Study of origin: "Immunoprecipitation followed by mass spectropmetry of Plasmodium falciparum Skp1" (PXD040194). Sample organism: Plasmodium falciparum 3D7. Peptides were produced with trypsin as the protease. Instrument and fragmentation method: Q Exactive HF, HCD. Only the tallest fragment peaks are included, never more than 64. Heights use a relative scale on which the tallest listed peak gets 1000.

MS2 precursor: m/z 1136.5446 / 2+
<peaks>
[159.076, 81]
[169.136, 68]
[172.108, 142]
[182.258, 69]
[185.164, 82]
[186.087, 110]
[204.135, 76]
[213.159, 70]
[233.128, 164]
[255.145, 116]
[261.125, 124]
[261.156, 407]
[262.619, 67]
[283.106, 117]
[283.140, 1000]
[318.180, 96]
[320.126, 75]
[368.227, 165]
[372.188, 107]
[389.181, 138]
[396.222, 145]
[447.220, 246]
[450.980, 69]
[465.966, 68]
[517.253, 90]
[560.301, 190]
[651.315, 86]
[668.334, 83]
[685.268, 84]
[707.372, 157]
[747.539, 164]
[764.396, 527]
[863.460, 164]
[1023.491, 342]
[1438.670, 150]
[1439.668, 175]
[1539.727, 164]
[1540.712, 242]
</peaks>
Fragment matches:
  204.135 y2 +GK
  261.156 y3 +G
  447.220 y4 +E(cam)
  560.301 y5 +L
  707.372 y6 +F
  764.396 y7 +G
  863.460 y8 +V
  1023.491 y9 +C(cam)
  1438.670 y13
  1539.727 y14 +T
  320.126 b3-H2O
  283.140 int(PGQ)
  318.180 int(GFL)
  396.222 int(PGQI)
  1439.668 y13 M+1
Candidates:
1. SSYPGQITGNMIC(cam)VGFLE(cam)GGK | 0.75